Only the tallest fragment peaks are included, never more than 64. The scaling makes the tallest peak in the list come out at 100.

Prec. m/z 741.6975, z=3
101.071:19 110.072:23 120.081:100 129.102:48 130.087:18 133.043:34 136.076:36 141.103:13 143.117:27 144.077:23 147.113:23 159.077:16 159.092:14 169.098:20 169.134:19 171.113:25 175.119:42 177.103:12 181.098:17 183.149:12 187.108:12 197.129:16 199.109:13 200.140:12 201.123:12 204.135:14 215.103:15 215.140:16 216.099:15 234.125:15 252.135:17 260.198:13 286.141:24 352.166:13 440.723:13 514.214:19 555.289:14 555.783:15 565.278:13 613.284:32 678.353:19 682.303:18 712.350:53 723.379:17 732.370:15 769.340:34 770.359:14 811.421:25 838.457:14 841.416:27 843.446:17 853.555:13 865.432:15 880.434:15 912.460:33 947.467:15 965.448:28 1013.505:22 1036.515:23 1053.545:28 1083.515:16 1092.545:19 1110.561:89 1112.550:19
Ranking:
- VPADTEVVC[Carbamidomethyl]AAPTAYID[Carbamidomethyl]FAR 0.70
Fragment ions: y(1) at 175.119 | y(4) at 565.278 | y(5) at 678.353 | y(6) at 841.416 | y(7) at 912.460 | y(8) at 1013.505 | y(9) at 1110.561 | y(9)^2 at 555.783 | b(2) at 197.129 | b(6) at 613.284 | b(7) at 712.350 | b(8) at 811.421 | y(9)-H2O at 1092.545 | a(2) at 169.134 | PADTE internal at 514.214 | Imm-F at 120.081 | Imm-C(cam) at 133.043 | Imm-Y at 136.076

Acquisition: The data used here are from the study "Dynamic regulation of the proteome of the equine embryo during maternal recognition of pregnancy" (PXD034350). Material from Equus caballus was analysed. Sample conditions: material: embryo (conceptus). Digestion of the proteins employed trypsin. Fragmentation by HCD; spectra measured on Q Exactive HF.